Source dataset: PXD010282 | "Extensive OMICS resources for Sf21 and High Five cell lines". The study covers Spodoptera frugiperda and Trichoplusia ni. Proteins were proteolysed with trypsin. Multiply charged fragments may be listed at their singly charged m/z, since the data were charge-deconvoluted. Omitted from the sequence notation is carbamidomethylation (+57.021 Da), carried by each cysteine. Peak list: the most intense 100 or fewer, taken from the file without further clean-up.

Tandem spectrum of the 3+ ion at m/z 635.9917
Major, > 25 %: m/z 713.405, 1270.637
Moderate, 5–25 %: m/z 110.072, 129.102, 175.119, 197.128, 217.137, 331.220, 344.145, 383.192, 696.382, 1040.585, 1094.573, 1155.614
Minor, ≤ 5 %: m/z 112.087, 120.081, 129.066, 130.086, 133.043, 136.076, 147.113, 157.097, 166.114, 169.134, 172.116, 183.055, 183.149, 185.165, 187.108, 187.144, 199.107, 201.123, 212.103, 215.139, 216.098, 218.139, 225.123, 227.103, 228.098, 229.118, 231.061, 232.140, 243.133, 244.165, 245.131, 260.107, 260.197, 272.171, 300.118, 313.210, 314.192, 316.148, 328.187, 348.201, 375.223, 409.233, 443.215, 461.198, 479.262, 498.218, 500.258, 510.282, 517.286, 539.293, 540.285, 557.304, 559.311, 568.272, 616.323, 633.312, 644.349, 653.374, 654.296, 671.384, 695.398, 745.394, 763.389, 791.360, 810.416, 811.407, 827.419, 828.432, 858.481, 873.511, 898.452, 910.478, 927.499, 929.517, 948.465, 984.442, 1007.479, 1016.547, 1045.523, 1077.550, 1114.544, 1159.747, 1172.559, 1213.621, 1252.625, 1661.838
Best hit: MLTSELHPVAPNHFGQK (prob. 0.90)
Chemical formula: C85H132N24O24S | Explained intensity: 15% | Protein's organism: Spodoptera frugiperda
Interpreted peaks: Imm-H (110.072); Imm-F (120.081); y1-H2O (129.102); y1-NH3 (130.086); y1 (147.113); a2 (217.137); a2 isotope (218.139); b2 (245.131); y4 (479.262); b10++ (540.285); y5 (616.323); y7 (827.419); y8 (898.452); y10-NH3 (1077.550); y10 (1094.573); y15 (1661.838)